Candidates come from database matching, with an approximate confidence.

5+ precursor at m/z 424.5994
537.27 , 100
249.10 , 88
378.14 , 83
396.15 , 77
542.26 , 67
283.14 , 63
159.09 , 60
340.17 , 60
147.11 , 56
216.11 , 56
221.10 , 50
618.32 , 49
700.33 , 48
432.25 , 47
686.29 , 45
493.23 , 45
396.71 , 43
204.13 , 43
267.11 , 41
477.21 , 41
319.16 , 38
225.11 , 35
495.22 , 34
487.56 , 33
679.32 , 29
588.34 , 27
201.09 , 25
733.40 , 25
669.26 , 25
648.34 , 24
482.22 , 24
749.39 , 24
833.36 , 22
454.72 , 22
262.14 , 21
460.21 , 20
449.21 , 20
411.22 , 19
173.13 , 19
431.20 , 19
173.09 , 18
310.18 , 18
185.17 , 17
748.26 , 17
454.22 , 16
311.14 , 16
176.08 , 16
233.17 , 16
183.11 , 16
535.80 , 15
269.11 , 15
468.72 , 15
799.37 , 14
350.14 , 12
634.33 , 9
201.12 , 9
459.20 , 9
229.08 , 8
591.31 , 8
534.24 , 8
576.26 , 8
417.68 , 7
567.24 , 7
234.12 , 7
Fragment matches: y1 at 147.11; y2 at 310.18; y3 at 411.22; y4 at 542.26; y5 at 679.32; y5 2+ at 340.17; y6 2+ at 396.71; y7 2+ at 454.22; y12 3+ at 493.23; b2 at 267.11; b3 at 396.15; b4 at 495.22; b2-H2O at 249.10; b3-H2O at 378.14; b4-H2O at 477.21; b7-H2O 2+ at 454.72
Best match: EHEVFQRDGNDLHMTYK 0.99
Backbone bonds with an ion: 11 of 16; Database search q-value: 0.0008; From protein: DnaJ homolog subfamily A member 2 (Dnaja2, Q9QYJ0); Species: Mus musculus

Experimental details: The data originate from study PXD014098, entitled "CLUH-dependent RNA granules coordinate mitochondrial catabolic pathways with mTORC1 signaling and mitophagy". Species sampled: Mus musculus. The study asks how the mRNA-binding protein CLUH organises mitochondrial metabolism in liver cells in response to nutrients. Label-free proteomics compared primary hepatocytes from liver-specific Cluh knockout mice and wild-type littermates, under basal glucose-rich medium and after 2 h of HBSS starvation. Experimental condition: material: primary hepatocytes; genotype: liver-specific Cluh knockout. The digestion used trypsin. Instrument: Q Exactive (fragmentation by HCD).